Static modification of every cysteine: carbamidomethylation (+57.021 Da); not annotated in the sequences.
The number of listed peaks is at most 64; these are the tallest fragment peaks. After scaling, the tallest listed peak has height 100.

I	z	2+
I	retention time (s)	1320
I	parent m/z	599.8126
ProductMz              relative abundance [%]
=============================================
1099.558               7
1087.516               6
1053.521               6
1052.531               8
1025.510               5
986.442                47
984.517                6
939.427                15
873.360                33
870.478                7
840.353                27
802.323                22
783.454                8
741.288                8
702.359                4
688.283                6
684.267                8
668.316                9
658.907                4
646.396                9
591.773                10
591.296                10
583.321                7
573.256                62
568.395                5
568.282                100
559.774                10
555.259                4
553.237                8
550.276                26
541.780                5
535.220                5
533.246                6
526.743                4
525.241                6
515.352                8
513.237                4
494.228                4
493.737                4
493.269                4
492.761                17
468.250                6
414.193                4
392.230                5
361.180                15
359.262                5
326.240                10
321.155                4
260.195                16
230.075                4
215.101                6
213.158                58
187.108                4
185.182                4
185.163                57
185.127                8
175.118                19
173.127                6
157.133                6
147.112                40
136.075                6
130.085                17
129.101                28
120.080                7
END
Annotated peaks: 147.112 [y1 +K], 260.195 [y2 +L], 359.262 [y3 +V], 515.352 [y5 +GV], 646.396 [y6 +M], 783.454 [y7 +H], 392.230 [y7++], 870.478 [y8 +S], 984.517 [y9 +N], 492.761 [y9++], 1099.558 [y10 +D], 550.276 [y10++], 215.101 [b2 +VD], 553.237 [b5 +NSH], 684.267 [b6 +M], 741.288 [b7 +G], 840.353 [b8 +V], 939.427 [b9 +V], 1052.531 [b10 +L], 129.101 [y1-H2O], 130.085 [y1-NH3], 535.220 [b5-H2O], 187.108 [a2], 525.241 [a5], 591.296 [p-NH3++]
ID: VDNSHMGVVLK - 90%
Mods: none
Chemical formula: C51H87N15O16S
Theoretical neutral mass: 1197.6176 Da
Explained intensity: 34%
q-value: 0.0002
Stretches of unproven order: none

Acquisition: Enzymatic digestion was performed using trypsin. Fragmentation by HCD; spectra measured on Orbitrap Exploris 480.